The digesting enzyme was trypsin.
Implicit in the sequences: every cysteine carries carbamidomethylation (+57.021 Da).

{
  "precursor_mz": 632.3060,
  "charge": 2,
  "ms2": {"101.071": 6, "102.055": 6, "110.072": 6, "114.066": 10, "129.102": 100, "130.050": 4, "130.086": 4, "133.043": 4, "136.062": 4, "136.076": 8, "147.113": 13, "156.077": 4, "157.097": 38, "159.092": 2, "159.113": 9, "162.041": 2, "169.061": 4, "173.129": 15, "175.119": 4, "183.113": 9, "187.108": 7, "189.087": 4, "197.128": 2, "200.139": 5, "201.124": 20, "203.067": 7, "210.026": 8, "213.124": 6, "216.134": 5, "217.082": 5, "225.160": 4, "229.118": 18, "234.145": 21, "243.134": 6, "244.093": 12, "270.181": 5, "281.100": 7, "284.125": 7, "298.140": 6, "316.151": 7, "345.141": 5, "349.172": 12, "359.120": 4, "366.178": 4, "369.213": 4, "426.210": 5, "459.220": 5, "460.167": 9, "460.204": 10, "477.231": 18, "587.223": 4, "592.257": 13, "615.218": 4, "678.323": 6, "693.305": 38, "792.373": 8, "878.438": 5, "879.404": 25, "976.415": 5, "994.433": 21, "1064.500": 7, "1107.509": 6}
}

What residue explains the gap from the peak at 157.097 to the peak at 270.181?
The gap amounts to 113.084; the matching residue is leucine or isoleucine (L/I) at residue mass 113.084.

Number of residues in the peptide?
12 residues in total.

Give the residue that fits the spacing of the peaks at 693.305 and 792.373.
Difference 99.068, in line with valine (V) (residue mass 99.068).

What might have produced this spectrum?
{"GVLDSVTDQDSK": "99%"}

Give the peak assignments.
101.071,imm(Q)
129.102,a2
130.086,y1-NH3
147.113,y1
157.097,b2
159.113,internal-SV-CO
173.129,internal-VT-CO
183.113,internal-VT-H2O
187.108,internal-SV
189.087,internal-TD-CO
201.124,internal-VT
203.067,internal-DS
216.134,y2-H2O
217.082,internal-TD
229.118,internal-LD
234.145,y2
244.093,internal-DQ
270.181,b3
298.140,internal-LDS-H2O
316.151,internal-LDS
345.141,internal-TDQ
349.172,y3
359.120,internal-DQD
459.220,y4-H2O
460.167,internal-TDQD
460.204,y4-NH3
477.231,y4
592.257,y5
693.305,y6
792.373,y7
879.404,y8
976.415,y9-H2O
994.433,y9
1107.509,y10

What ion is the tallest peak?
m/z: 129.102 | Ion: a2 | Description: the first 2 residues (GV), charge 1+, minus CO

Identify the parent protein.
Ig kappa chain C region, A allele (P01836), residues 50 to 61 (shared; other genes: 5).

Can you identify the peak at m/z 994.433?
Ion: y9. m/z: 994.433. Corresponds to the last 9 residues (DSVTDQDSK), charge 1+.

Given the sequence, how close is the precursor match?
The calculated m/z equals 632.3068; accordingly, the error equals -1.2 ppm.